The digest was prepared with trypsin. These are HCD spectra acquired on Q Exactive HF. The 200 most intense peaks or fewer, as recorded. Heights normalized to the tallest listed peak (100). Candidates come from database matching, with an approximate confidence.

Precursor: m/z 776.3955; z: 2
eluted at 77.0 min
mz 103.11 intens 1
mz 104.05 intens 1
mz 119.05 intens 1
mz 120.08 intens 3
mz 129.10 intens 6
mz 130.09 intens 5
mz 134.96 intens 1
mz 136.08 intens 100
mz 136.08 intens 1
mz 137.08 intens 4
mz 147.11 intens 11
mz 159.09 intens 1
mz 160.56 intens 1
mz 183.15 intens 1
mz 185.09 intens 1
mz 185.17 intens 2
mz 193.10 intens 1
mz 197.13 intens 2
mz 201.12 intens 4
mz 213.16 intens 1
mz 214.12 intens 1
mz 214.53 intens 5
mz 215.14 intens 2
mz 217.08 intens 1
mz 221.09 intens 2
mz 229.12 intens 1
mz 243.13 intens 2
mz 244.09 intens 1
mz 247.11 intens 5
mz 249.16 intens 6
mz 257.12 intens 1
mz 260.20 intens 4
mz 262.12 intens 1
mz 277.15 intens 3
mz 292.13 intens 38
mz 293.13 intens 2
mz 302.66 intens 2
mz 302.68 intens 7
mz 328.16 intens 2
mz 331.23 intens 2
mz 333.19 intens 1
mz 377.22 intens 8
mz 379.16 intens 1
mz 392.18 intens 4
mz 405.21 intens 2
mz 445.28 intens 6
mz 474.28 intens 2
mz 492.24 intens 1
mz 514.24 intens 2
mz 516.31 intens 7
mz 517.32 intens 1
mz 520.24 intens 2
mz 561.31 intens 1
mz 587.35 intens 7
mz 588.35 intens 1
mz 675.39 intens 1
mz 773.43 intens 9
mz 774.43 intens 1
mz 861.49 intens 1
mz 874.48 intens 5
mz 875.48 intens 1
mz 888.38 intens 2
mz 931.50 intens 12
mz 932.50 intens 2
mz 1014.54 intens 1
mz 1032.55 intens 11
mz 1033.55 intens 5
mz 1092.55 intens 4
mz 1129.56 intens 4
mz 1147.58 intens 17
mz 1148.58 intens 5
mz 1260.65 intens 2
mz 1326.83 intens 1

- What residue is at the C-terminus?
  Lysine (K)

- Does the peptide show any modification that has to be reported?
  The answer is no.

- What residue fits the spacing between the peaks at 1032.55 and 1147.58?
  The distance between the peaks is 115.03, which fits the residue mass of aspartate (D), 115.03.

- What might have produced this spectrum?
  AGYLDTGTWAANAIK
Est. probability: 0.99
Also possible: none found

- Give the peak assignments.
  129.10 -> y1-H2O, 130.09 -> y1-NH3, 136.08 -> immonium Y, 137.08 -> immonium Y iso1, 147.11 -> y1, 159.09 -> immonium W, 193.10 -> internal GY-CO, 201.12 -> internal LD-CO, 217.08 -> internal DT, 221.09 -> internal GY, 229.12 -> internal LD, 249.16 -> internal YL-CO, 257.12 -> internal AAN, 260.20 -> y2, 277.15 -> internal YL, 292.13 -> b3, 293.13 -> b3 iso1, 328.16 -> internal AANA, 331.23 -> y3, 377.22 -> a4, 392.18 -> internal YLD, 405.21 -> b4, 445.28 -> y4, 492.24 -> a5, 516.31 -> y5, 517.32 -> y5 iso1, 520.24 -> b5, 587.35 -> y6, 588.35 -> y6 iso1, 773.43 -> y7, 774.43 -> y7 iso1, 874.48 -> y8, 875.48 -> y8 iso1, 931.50 -> y9, 932.50 -> y9 iso1, 1014.54 -> y10-H2O, 1032.55 -> y10, 1033.55 -> y10 iso1, 1129.56 -> y11-H2O, 1147.58 -> y11, 1148.58 -> y11 iso1, 1260.65 -> y12

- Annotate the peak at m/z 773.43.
  The peak at m/z 773.43 comes from y7, that is, the last 7 residues (WAANAIK), charge 1+.

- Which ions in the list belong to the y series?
  y1, y2, y3, y4, y5, y6, y7, y8, y9, y10, y11 and y12.

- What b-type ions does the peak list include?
  b3, b4 and b5.

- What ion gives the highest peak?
  The annotation at m/z 136.08 is immonium Y, which stands for the immonium ion of tyrosine.